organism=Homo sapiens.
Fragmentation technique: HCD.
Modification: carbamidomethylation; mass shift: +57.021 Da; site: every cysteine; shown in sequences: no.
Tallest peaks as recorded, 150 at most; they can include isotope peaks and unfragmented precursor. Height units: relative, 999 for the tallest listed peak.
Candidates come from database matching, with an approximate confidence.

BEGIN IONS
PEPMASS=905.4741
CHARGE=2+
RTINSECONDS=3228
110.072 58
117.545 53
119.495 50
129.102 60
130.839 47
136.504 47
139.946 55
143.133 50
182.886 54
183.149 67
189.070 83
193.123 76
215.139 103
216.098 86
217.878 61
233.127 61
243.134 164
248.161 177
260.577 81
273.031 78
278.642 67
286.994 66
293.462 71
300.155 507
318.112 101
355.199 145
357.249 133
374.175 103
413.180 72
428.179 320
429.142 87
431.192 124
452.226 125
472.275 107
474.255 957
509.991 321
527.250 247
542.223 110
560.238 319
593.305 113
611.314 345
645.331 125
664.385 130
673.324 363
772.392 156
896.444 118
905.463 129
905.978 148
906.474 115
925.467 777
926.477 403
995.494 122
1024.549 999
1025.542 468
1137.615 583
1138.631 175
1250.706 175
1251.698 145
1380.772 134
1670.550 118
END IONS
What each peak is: 110.072: imm. H, 129.102: y1-H2O+, 189.070: GM internal, 215.139: a2+, 216.098: SQ internal, 243.134: b2+, 248.161: y2+, 300.155: b3+, 318.112: EGM internal, 374.175: MEL internal, 413.180: b4-H2O+, 431.192: b4+, 452.226: SQVH internal, 474.255: y4+, 542.223: b5-H2O+, 560.238: b5+, 593.305: y5-H2O+, 611.314: y5+, 645.331: a6+, 673.324: b6+, 925.467: y8+, 926.477: y8+ iso1, 1024.549: y9+, 1137.615: y10+, 1250.706: y11+
Top candidate: LEGMELIVSQVHPETK (almost certain)
Modified residues: none | Elemental formula: C79H132N20O26S | Precursor error: -0.3 ppm | Backbone bonds with an ion: 10 of 15 | Source protein: Prolactin (PRL, P01236) | Protein positions: 155-170 | Precursor neutral mass: 1808.934 Da | Order not shown by the fragments: L1-E2, S9-V11, P13-E14, T15-K16